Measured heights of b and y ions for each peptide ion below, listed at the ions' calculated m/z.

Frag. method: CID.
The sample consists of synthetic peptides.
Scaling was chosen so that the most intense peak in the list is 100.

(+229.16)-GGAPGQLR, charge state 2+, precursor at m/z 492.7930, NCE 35
peak(175.119, 25) [y1]
peak(285.672, 5) [y5²⁺]
peak(287.192, 8) [b1]
peak(288.203, 7) [y2]
peak(321.190, 1) [y6²⁺]
peak(344.213, 11) [b2]
peak(349.701, 2) [y7²⁺]
peak(415.250, 100) [b3]
peak(416.262, 21) [y3]
peak(473.283, 8) [y4]
peak(512.303, 3) [b4]
peak(569.324, 17) [b5]
peak(570.336, 36) [y5]
peak(641.373, 6) [y6]
peak(697.383, 96) [b6]
peak(698.394, 38) [y7]
peak(810.467, 41) [b7]

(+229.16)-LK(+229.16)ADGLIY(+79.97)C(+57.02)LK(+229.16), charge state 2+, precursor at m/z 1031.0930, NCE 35
peak(376.276, 6) [y1]
peak(489.360, 2) [y2]
peak(649.390, 5) [y3]
peak(700.512, 13) [b2]
peak(771.549, 7) [b3]
peak(786.917, 5) [b9²⁺]
peak(859.969, 6) [y10²⁺]
peak(886.576, 100) [b4]
peak(892.420, 7) [y4]
peak(943.598, 7) [b5]
peak(1005.504, 5) [y5]
peak(1056.682, 5) [b6]
peak(1118.588, 2) [y6]
peak(1169.766, 6) [b7]
peak(1175.610, 81) [y7]
peak(1290.637, 7) [y8]
peak(1361.674, 8) [y9]
peak(1412.796, 3) [b8]
peak(1685.910, 4) [b10]
peak(1718.932, 1) [y10]

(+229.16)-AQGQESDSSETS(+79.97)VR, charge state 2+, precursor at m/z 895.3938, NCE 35
peak(274.187, 8) [y2]
peak(301.207, 3) [b1]
peak(429.266, 6) [b2]
peak(441.186, 2) [y3]
peak(486.287, 3) [b3]
peak(524.203, 1) [y9²⁺]
peak(542.233, 4) [y4]
peak(614.346, 5) [b4]
peak(671.276, 2) [y5]
peak(743.389, 22) [b5]
peak(745.294, 2) [y13²⁺]
peak(758.308, 4) [y6]
peak(830.421, 5) [b6]
peak(945.448, 100) [b7]
peak(960.367, 2) [y8]
peak(1032.479, 8) [b8]
peak(1047.399, 9) [y9]
peak(1119.512, 4) [b9]
peak(1176.442, 2) [y10]
peak(1248.554, 30) [b10]
peak(1349.602, 7) [b11]
peak(1361.522, 3) [y12]
peak(1516.600, 2) [b12]
peak(1615.669, 2) [b13]

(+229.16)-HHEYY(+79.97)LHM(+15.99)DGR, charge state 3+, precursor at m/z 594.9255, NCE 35
peak(175.119, 2) [y1]
peak(232.140, 36) [y2]
peak(247.605, 1) [y4²⁺]
peak(252.648, 4) [b2²⁺]
peak(316.134, 3) [y5²⁺]
peak(317.169, 10) [b3²⁺]
peak(347.167, 4) [y3]
peak(367.229, 11) [b1]
peak(372.677, 3) [y6²⁺]
peak(398.701, 10) [b4²⁺]
peak(494.203, 13) [y4]
peak(504.288, 16) [b2]
peak(520.215, 40) [b5²⁺]
peak(575.723, 29) [y8²⁺]
peak(576.758, 41) [b6²⁺]
peak(631.262, 36) [y5]
peak(633.331, 18) [b3]
peak(640.244, 4) [y9²⁺]
peak(645.287, 17) [b7²⁺]
peak(708.774, 8) [y10²⁺]
peak(718.805, 6) [b8²⁺]
peak(744.346, 52) [y6]
peak(776.318, 100) [b9²⁺]
peak(796.394, 6) [b4]
peak(804.829, 6) [b10²⁺]
peak(987.375, 3) [y7]
peak(1039.424, 3) [b5]
peak(1150.439, 4) [y8]
peak(1152.508, 8) [b6]

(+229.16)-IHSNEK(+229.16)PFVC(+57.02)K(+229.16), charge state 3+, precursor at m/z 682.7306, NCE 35
peak(343.254, 21) [b1]
peak(376.276, 7) [y1]
peak(391.725, 3) [y4²⁺]
peak(440.252, 3) [y5²⁺]
peak(480.313, 12) [b2]
peak(536.306, 39) [y2]
peak(567.345, 10) [b3]
peak(584.348, 76) [b6²⁺]
peak(618.881, 36) [y6²⁺]
peak(632.874, 15) [b7²⁺]
peak(635.375, 13) [y3]
peak(706.409, 42) [b8²⁺]
peak(740.423, 15) [y8²⁺]
peak(755.943, 16) [b9²⁺]
peak(782.443, 10) [y4]
peak(783.939, 42) [y9²⁺]
peak(810.431, 22) [b5]
peak(835.958, 12) [b10²⁺]
peak(852.469, 100) [y10²⁺]
peak(879.496, 61) [y5]
peak(1167.689, 3) [b6]
peak(1236.754, 1) [y6]